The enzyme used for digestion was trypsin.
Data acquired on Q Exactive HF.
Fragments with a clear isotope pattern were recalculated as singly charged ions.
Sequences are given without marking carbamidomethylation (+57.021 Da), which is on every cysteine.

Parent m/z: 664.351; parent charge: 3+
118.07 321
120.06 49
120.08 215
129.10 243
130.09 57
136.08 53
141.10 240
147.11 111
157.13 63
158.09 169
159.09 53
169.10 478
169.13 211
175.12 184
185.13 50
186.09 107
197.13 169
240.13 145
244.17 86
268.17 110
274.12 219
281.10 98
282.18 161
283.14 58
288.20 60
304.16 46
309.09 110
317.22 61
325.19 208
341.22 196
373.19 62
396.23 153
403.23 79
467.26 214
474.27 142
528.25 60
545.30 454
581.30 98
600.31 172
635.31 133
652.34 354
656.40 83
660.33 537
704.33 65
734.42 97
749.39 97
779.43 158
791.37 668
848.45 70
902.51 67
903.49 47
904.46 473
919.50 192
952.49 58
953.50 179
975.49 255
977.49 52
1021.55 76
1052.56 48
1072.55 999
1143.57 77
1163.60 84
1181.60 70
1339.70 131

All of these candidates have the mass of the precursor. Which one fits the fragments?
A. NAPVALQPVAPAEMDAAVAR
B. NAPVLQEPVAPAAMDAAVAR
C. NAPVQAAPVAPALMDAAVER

C - NAPVQAAPVAPALMDAAVER. b and y ion matches: 4 for A, 4 for B and 20 for C.

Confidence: 0.99
Ions assigned:
| m/z | ion |
|---|---|
| 175.12 | y1 |
| 304.16 | y2 |
| 403.23 | y3 |
| 474.27 | y4 |
| 545.30 | y5 |
| 660.33 | y6 |
| 791.37 | y7 |
| 904.46 | y8 |
| 975.49 | y9 |
| 1072.55 | y10 |
| 1143.57 | y11 |
| 1339.70 | y13 |
| 903.49 | y18²⁺ |
| 186.09 | b2 |
| 283.14 | b3 |
| 581.30 | b6 |
| 652.34 | b7 |
| 749.39 | b8 |
| 848.45 | b9 |
| 919.50 | b10 |
| 635.31 | b7-NH3 |
| 158.09 | a2 |
| 141.10 | int. AP-CO |
| 157.13 | int. AL-CO |
| 169.10 | int. AP |
| 169.13 | int. PV-CO |
| 185.13 | int. AL |
| 197.13 | int. PV |
| 240.13 | int. AAP |
| 268.17 | int. APV |
| 282.18 | int. PAL |
| 325.19 | int. PVQ |
| 396.23 | int. APVQ |
| 467.26 | int. PVQAA |